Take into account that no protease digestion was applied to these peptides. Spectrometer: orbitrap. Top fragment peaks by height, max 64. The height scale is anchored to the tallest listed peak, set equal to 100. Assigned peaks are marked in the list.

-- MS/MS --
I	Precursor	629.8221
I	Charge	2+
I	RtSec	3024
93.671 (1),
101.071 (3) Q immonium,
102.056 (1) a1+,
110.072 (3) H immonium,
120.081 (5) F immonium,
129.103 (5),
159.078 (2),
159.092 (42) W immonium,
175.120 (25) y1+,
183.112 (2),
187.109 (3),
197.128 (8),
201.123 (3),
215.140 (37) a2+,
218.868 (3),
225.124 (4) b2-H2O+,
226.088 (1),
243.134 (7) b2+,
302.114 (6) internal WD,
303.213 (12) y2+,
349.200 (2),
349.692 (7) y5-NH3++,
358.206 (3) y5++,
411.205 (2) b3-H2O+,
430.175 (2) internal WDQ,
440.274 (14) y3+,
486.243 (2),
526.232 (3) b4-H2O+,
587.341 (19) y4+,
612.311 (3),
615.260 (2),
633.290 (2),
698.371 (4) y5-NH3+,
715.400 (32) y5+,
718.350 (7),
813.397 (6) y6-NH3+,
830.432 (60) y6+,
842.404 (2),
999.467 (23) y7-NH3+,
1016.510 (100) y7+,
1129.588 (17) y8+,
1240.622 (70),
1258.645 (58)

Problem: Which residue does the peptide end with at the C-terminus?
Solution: Arginine (R).

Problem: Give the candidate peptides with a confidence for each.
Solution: ELWDQFHKR
Confidence in the match: 0.99